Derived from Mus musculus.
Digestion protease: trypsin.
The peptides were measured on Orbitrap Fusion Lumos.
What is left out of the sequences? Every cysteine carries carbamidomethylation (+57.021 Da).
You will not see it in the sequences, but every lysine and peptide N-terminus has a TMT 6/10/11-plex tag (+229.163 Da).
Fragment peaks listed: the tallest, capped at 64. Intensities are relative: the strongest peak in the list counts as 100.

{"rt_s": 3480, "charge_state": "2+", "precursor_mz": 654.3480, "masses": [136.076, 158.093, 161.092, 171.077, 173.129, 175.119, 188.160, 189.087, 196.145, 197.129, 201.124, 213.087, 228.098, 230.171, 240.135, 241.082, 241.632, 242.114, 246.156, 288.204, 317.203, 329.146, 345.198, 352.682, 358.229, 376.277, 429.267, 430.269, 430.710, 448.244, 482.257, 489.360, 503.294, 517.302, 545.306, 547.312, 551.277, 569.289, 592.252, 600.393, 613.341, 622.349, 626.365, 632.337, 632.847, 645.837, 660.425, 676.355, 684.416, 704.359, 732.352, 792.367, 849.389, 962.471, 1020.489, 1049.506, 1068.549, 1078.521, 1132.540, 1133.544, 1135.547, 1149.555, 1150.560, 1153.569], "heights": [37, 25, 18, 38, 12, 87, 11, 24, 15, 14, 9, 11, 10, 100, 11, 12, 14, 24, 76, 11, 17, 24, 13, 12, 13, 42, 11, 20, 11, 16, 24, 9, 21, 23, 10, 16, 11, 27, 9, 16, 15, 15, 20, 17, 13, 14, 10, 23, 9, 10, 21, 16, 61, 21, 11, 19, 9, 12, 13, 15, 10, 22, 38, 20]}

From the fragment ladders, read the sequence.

For the precursor at m/z 654.3480 in charge state 2+, the neutral mass is 1306.681 Da.

y series, read from the C-terminus, beginning at water plus a proton (19.018):
y1 175.119: +156.101 = R
y2 288.204: +113.085 = L/I
y(n) 503.294: +215.090 = a gap that could be N + T, or Q + S
y(n) 632.337: +129.043 = E
Step from the last y ion to MH+: 675.35 = residues left unassigned

b ions: N-terminus first, starting mass one proton (1.007):
b1 317.203: +316.196 = S with the terminal +229.16
b2 448.244: +131.041 = M
b3 547.312: +99.068 = V
b4 676.355: +129.043 = E
b(n) 1020.489: +344.134 = residues left unassigned
The gap from the last b ion to the whole peptide (MH+, less water) is 269.19, which corresponds to a gap that could be L/I + R

Result: SMVEE[gap 215.090]LR, incomplete where a mass is shown. L stands for leucine or isoleucine, which have the same mass.

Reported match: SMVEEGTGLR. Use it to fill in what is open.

215.090 Da is GTG, whose residues add up to 215.091.
Total: 1306.675 Da calculated, 1306.681 Da from the precursor.

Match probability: 99%
Fragment ions: {"158.093": "y1-NH3+", "175.119": "y1+", "230.171": "tag ion", "288.204": "y2+", "317.203": "b1+", "448.244": "b2+", "503.294": "y5+", "547.312": "b3+", "632.337": "y6+", "645.837": "precursor-NH3++", "676.355": "b4+", "1020.489": "b8+"}